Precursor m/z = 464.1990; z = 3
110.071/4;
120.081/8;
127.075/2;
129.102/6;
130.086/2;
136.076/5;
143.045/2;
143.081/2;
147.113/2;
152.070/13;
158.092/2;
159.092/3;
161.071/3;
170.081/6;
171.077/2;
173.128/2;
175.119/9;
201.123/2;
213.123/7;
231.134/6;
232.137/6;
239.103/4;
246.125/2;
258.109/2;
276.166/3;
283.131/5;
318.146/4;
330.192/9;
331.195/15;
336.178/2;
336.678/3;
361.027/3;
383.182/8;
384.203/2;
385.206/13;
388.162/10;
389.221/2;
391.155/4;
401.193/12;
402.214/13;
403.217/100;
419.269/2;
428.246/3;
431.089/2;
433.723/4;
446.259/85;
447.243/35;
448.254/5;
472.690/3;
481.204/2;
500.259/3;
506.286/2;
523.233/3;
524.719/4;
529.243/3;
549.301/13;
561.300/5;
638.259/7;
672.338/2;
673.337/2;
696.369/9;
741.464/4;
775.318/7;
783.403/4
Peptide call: NDLSWHDC(cam)TSR, 0.90
Formula: C56H83N19O21S
Precursor mass error: +1.4 ppm
Bonds covered: 6 of 10
From protein: Possible secreted protease (Rv2672, P71969)
Position in protein: 69-79
Species: Mycobacterium tuberculosis
Order not fixed by the main ion series: N1-L3, C8-S10
Assigned peaks: 110.071 immonium H | 158.092 y1-NH3 | 159.092 immonium W | 175.119 y1 | 388.162 y6(2+) | 472.690 y7-NH3(2+) | 481.204 y7(2+) | 523.233 y4 | 524.719 y8(2+) | 638.259 y5 | 775.318 y6

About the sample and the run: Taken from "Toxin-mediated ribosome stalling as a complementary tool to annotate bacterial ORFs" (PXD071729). The analysed material came from Mycobacterium tuberculosis H37Rv. The proteins were cleaved with trypsin. Instrument used: Orbitrap Eclipse.